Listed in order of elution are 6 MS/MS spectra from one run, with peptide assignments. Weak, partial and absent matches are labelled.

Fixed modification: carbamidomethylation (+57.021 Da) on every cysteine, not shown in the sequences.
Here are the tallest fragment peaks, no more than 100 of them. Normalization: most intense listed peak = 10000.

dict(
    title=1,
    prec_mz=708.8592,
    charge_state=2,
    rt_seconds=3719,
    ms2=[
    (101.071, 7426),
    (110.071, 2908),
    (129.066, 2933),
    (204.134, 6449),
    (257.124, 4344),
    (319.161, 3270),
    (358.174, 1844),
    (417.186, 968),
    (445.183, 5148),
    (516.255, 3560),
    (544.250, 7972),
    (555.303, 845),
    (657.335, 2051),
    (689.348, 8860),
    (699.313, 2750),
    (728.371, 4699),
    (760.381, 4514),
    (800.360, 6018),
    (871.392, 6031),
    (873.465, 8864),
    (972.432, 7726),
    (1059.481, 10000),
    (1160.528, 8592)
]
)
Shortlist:
1) GYSHVLAPATTN[Deamidated]GK 98%
Peak identities: 204.134 y2 +GK | 319.161 y3 +N[Deamidated] | 689.348 y7 | 760.381 y8 +A | 873.465 y9 +L | 555.303 y11++ +HV | 445.183 b4 | 544.250 b5 +V | 657.335 b6 +L | 728.371 b7 +A | 417.186 a4 | 516.255 a5 | 110.071 H immonium

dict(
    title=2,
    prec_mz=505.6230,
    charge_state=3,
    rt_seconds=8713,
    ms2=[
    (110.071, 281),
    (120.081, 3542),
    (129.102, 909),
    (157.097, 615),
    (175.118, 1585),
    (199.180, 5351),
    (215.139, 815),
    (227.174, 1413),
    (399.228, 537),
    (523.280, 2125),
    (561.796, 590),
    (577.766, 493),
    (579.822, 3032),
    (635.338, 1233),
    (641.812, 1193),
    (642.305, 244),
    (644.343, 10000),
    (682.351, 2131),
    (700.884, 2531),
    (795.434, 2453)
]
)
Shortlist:
1) IIEIGCVEVIGRR at M+1 85%
Peak identities: 175.118 y1 +R | 523.280 y9++ | 579.822 y10++ +I | 644.343 y11++ +E | 700.884 y12++ +I | 227.174 b2 +II | 635.338 y11-H2O++ | 199.180 a2

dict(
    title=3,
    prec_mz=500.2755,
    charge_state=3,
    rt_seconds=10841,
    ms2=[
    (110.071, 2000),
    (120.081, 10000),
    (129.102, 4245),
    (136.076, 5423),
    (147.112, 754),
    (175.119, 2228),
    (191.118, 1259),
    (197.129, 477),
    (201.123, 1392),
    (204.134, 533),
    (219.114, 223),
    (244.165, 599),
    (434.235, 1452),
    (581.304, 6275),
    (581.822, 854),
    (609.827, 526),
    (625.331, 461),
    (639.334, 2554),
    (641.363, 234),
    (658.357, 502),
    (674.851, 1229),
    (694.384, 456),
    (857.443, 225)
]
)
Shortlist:
1) LSAQLQYIFATSR at M+1 99%
Peak identities: 175.119 y1 +R | 434.235 y4 +ATS | 581.304 y5 +F | 694.384 y6 +I | 857.443 y7 +Y | 201.123 b2 +LS | 641.363 b6 | 244.165 a3 | 191.118 internal-FA-CO | 219.114 internal-FA | 120.081 F immonium | 136.076 Y immonium

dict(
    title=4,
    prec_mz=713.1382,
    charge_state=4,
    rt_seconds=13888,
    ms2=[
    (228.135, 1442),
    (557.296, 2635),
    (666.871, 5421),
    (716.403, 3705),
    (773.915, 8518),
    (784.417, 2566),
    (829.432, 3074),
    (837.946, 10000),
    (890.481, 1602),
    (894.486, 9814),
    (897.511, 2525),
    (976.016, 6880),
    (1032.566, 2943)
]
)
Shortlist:
1) VAGETVVQLYLQDVSASMSRPVKELK at M+2 90%
Peak identities: 666.871 y12++ | 716.403 y13++ +V | 773.915 y14++ +D | 837.946 y15++ +Q | 894.486 y16++ +L | 976.016 y17++ +Y | 1032.566 y18++ +L | 228.135 b3 +VAG | 557.296 b6 +ETV | 784.417 b8 +VQ | 897.511 b9 +L | 829.432 y15-NH3++

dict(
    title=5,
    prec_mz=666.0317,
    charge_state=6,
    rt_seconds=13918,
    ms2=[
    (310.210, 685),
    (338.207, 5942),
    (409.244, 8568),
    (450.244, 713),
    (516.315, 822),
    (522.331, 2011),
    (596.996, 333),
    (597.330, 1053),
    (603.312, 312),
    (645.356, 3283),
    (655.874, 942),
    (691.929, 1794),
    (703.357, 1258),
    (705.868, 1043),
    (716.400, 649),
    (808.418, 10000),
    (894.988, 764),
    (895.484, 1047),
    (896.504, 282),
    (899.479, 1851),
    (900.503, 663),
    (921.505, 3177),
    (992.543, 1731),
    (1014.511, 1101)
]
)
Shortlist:
1) TANNPLLQSHDLPPFSQIRAEHVLPAIEAILADNRK at M+2 55%
Peak identities: 603.312 y5 | 716.400 y6 +L | 655.874 y12++ | 894.988 y16++ | 596.996 y16+++ | 921.505 y17-H2O++ | 597.330 y16+++ isotope | 895.484 y16++ isotope

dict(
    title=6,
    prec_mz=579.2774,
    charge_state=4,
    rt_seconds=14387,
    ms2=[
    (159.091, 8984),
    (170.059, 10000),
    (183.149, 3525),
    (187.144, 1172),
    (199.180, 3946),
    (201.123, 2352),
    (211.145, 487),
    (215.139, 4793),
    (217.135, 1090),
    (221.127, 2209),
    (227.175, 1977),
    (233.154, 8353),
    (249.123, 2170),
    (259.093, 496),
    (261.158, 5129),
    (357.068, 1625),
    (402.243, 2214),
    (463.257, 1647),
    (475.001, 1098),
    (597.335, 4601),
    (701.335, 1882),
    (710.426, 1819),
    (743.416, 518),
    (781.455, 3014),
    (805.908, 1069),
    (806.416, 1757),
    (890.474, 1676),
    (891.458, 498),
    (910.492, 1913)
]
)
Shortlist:
1) WDYHTPIEETMEALHDVVK at M+1 90%
Peak identities: 597.335 y5 | 710.426 y6 +L | 781.455 y7 +A | 261.158 y7+++ | 910.492 y8 +E | 805.908 y14++ | 159.091 W immonium | 806.416 y14++ isotope

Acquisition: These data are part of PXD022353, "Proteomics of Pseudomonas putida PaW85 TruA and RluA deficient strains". The sample was sourced from Pseudomonas putida KT2440. Recorded for this sample: strain: PaW85 (KT2440 isogenic); material: whole cells; genotype: truA deletion; medium: M9 glucose + casamino acids; time: mid-log phase. The sample was digested using trypsin. Mass spectrometer used: LTQ Orbitrap XL.